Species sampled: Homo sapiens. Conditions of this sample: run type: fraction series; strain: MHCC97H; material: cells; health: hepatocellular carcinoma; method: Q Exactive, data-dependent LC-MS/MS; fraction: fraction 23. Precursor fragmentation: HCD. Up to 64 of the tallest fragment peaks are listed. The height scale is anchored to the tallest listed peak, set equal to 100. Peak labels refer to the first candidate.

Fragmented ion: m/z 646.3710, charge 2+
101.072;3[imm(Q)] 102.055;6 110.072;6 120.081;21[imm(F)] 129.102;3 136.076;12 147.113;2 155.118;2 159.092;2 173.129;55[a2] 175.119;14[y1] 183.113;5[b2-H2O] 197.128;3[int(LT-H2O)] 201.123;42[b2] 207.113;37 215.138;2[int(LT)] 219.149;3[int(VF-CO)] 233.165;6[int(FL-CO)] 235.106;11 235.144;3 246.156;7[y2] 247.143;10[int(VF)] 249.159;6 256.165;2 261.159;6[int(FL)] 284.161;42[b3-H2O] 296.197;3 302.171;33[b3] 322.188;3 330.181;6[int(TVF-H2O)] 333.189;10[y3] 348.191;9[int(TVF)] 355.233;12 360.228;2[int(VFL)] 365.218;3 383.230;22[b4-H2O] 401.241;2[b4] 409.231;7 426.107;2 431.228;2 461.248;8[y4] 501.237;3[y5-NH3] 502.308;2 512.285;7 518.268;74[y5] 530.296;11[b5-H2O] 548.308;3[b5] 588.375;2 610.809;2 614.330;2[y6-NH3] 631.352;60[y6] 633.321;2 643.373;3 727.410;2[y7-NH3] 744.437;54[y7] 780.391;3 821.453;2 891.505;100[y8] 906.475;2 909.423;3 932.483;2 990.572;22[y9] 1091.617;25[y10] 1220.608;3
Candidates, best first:
  SLTVFLLGQSAR - very strong
Error: -1.7 ppm | Matched intensity: 81% | Cleavages seen: 10 of 11 | Source protein: DNA-directed RNA polymerase II subunit RPB1 (POLR2A, P24928) | Protein positions: 1138-1149 | Protein's organism: Homo sapiens | Measured neutral mass: 1290.727 Da | Residues the ladder does not order: S1-L2